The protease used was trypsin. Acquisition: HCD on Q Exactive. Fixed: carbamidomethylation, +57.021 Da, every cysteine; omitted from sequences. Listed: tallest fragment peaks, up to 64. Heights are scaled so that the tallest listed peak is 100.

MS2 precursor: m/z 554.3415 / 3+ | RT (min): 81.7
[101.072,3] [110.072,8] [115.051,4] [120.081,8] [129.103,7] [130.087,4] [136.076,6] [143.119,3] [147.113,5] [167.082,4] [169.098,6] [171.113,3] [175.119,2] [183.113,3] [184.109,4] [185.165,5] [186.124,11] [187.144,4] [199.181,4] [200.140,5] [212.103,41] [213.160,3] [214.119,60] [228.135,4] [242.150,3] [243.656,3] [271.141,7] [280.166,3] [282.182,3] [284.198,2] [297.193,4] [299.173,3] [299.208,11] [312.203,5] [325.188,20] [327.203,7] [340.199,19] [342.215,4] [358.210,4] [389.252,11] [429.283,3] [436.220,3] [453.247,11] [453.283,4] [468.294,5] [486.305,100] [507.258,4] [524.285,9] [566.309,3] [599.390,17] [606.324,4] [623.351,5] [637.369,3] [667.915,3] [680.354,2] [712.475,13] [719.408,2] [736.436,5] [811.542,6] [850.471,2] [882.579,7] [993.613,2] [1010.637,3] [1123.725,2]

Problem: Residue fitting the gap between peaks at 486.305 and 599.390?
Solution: A difference of 113.085 is observed; it matches leucine or isoleucine (L/I), residue mass 113.084.

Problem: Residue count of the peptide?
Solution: 15 residues.

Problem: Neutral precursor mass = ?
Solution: Mass (neutral) 1660.003 Da, computed as (m/z − 1.00728) × 3.

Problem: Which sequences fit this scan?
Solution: GGVLPNIQAVLLPK(gg)K
Chance of being right: 0.99
Runners-up: -

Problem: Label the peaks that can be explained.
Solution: 101.07 = imm. Q; 115.05 = b2; 129.10 = y1-H2O; 130.09 = y1-NH3; 143.12 = internal AV-CO; 147.11 = y1; 171.11 = internal AV; 184.11 = internal PN-CO; 185.17 = internal VL-CO; 186.12 = a3; 200.14 = internal NI-CO; 212.10 = internal PN; 213.16 = internal VL; 214.12 = b3; 228.14 = internal NI; 242.15 = internal IQ; 243.66 = y3++; 284.20 = internal AVL; 299.17 = internal QAV; 299.21 = a4; 312.20 = internal PK(gg)-CO; 325.19 = internal LPN; 327.20 = b4; 340.20 = internal PK(gg); 389.25 = y2; 453.25 = internal PNIQ; 453.28 = internal LPK(gg); 468.29 = y3-H2O; 486.31 = y3; 524.29 = internal PNIQA; 599.39 = y4; 623.35 = internal PNIQAV; 667.92 = y11++; 712.48 = y5; 811.54 = y6; 882.58 = y7; 993.61 = y8-NH3; 1010.64 = y8; 1123.73 = y9

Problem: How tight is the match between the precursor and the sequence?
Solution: m/z calculated: 554.3418. Resulting error: -0.5 ppm.

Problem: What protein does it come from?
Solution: Histone H2A type 1-A (H2AC1, Q96QV6), residues 106 to 120 (not unique: other genes encoding it, 12).

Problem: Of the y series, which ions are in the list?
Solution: y1, y2, y3, y4, y5, y6, y7, y8, y9 and y11.